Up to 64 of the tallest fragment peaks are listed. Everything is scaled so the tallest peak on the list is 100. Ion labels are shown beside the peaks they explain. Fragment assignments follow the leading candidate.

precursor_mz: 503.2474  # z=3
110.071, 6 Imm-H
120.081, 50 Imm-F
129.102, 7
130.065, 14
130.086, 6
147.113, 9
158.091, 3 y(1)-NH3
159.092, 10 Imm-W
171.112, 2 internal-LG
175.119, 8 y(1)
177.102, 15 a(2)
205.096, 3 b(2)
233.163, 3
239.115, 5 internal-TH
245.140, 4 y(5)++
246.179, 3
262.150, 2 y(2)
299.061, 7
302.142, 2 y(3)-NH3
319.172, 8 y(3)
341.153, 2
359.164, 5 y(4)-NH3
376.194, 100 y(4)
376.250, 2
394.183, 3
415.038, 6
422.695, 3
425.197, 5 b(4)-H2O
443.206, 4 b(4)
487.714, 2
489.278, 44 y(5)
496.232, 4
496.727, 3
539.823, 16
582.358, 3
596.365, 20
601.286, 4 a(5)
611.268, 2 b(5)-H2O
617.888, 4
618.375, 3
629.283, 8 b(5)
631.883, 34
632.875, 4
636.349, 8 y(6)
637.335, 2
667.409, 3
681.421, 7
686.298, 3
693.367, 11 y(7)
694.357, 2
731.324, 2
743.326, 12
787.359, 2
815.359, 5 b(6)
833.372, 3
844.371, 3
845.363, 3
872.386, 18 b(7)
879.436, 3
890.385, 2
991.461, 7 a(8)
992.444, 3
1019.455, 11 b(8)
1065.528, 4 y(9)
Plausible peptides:
1. GFTHWWGFLGGSR, probability 0.99
Mods: none
Calculated monoisotopic mass: 1506.7157 Da
Error: +3.1 ppm
Explained intensity: 63%
Bonds covered: 10 of 12
From protein: Sulfatase (Amuc_1182, B2URC2)
Protein positions: 151-163
Taxon: Akkermansia muciniphila
Order not shown by the fragments: G1-F2, T3-H4

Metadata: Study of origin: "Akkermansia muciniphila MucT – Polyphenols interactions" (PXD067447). Sample from Akkermansia muciniphila ATCC BAA-835. Recorded for this sample: strain: MucT (ATCC BAA-835); material: cells; medium: basal medium; treatment: vehicle control; time: 21 h. The proteins underwent trypsin digestion. The mass spectrometer used was Orbitrap Exploris 480, with HCD as the fragmentation method.